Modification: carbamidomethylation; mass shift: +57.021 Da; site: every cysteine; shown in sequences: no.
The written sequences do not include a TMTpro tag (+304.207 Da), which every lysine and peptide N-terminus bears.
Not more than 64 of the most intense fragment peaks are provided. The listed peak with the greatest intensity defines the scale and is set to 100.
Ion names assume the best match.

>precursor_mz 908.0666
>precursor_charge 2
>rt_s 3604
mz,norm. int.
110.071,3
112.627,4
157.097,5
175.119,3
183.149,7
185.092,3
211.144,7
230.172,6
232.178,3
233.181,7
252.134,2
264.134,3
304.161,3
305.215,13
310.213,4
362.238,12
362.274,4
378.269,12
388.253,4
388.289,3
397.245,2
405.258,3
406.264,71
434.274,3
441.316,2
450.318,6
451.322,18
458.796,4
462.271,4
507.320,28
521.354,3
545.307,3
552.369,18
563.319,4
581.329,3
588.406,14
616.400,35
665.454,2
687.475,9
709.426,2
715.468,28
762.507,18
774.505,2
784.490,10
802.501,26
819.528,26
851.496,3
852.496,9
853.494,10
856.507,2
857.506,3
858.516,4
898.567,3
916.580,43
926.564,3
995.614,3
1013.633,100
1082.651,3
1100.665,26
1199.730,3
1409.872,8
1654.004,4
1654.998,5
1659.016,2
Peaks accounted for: 451.322 -> y1 | 552.369 -> y2 | 665.454 -> y3 | 762.507 -> y4 | 819.528 -> y5 | 916.580 -> y6 | 458.796 -> y6^2 | 1013.633 -> y7 | 507.320 -> y7^2 | 1100.665 -> y8 | 1199.730 -> y9 | 1409.872 -> y11 | 406.264 -> b1 | 616.400 -> b3 | 715.468 -> b4 | 802.501 -> b5 | 898.567 -> y6-H2O | 995.614 -> y7-H2O | 1082.651 -> y8-H2O | 784.490 -> b5-H2O | 378.269 -> a1 | 588.406 -> a3 | 687.475 -> a4 | 774.505 -> a5 | 157.097 -> int SP-CO | 183.149 -> int PL-CO | 185.092 -> int SP | 211.144 -> int PL | 252.134 -> int PPG | 310.213 -> int PLV | 397.245 -> int PLVS | 462.271 -> int PPGPL | 563.319 -> int PPGPLT | 305.215 -> intact tag
Proposed sequence: TPLVSPPGPLTK
Confidence: confident, 99%
Error: +1.3 ppm
Cleavages seen: 10 of 11
Measured neutral mass: 1814.119 Da
Stretches of unproven order: P2-L3

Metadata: The sample comes from Homo sapiens. Sample conditions: material: cells. Proteins were cut into peptides with trypsin. Fragmentation = HCD.